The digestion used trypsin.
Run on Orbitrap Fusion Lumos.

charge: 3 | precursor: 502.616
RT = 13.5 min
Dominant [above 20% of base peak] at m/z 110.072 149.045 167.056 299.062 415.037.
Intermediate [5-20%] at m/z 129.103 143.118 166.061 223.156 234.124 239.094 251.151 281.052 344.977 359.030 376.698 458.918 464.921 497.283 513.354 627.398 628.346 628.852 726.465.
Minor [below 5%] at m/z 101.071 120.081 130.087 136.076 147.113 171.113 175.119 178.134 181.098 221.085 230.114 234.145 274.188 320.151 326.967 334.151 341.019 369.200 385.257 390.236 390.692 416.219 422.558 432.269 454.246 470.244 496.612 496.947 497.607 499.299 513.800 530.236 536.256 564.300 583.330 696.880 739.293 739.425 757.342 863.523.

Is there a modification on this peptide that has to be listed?
No, nothing to report.

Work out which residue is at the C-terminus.
That is lysine (K).

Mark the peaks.
y1 = 147.113, y4 = 513.354, y5 = 627.398, y6 = 726.465, y7 = 863.523, y7^2+ = 432.269, y8^2+ = 513.800, y10^2+ = 628.346, y11^2+ = 696.880, y11^3+ = 464.921, b2 = 251.151, b6^2+ = 390.692, y1-H2O = 129.103, y1-NH3 = 130.087, a2 = 223.156, precursor-H2O^3+ = 496.612, precursor-NH3^3+ = 496.947, int HTQY = 530.236, imm(Q) = 101.071, imm(H) = 110.072, imm(Y) = 136.076, y10^2+ isotope = 628.852

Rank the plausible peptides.
LHTQYHVNPLRK
Estimated confidence: almost certain